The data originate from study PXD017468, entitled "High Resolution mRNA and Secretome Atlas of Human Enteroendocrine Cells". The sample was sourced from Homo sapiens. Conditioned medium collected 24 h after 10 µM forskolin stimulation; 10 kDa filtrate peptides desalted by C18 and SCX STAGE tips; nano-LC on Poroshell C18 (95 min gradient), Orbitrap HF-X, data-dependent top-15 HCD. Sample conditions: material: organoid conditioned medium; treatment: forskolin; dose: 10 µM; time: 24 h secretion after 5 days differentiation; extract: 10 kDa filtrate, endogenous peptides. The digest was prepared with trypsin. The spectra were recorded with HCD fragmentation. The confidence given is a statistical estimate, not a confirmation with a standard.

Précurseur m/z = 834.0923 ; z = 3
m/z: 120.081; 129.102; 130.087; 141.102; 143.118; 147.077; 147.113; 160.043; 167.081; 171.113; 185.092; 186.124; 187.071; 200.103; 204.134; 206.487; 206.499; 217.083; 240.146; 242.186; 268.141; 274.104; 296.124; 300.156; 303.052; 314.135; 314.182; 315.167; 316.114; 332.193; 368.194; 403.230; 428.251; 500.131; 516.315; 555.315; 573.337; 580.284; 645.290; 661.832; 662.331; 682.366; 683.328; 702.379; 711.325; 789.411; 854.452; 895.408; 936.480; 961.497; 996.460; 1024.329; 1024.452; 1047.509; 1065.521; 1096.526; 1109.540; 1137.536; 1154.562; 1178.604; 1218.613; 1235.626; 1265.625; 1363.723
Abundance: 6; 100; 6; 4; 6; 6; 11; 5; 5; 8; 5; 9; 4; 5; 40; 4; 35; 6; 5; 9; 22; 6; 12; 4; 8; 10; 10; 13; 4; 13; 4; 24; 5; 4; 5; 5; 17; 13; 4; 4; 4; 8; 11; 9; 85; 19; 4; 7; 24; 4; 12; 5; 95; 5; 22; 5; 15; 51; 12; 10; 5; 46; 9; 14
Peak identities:
m/z 147.113: y1
m/z 204.134: y2
m/z 332.193: y3
m/z 403.230: y4
m/z 516.315: y5
m/z 573.337: y6
m/z 702.379: y7
m/z 789.411: y8
m/z 936.480: y9
m/z 1065.521: y10
m/z 1178.604: y11
m/z 1235.626: y12
m/z 1363.723: y13
m/z 682.366: y13^2
m/z 268.141: b2
m/z 580.284: b6
m/z 711.325: b7
m/z 895.408: b9
m/z 1024.452: b10
m/z 1137.536: b11
m/z 1265.625: b12
m/z 661.832: b13^2
m/z 129.102: y1-H2O
m/z 130.087: y1-NH3
m/z 186.124: y2-H2O
m/z 314.182: y3-H2O
m/z 315.167: y3-NH3
m/z 1047.509: y10-H2O
m/z 240.146: a2
m/z 683.328: a7
m/z 996.460: a10
m/z 1109.540: a11
m/z 143.118: int(GL-CO)
m/z 167.081: int(PS-H2O)
m/z 171.113: int(GL)
m/z 185.092: int(PS)
m/z 187.071: int(EG)
m/z 200.103: int(AQ)
m/z 217.083: int(SE)
m/z 242.186: int(IK)
m/z 274.104: int(SEG)
m/z 296.124: int(PSE-H2O)
m/z 300.156: int(GLE)
m/z 314.135: int(PSE)
m/z 428.251: int(EIKG)
m/z 555.315: int(PSEIK)
m/z 120.081: imm F
m/z 662.331: b13^2 M+1
Ranked matches:
1) [Gln->pyro-Glu]-QRPSGAMPSEIKGLEFSEGLAQGK (99%)
Error: +4.9 ppm
Bonds covered: 18 of 23
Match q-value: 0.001
Taxon: Homo sapiens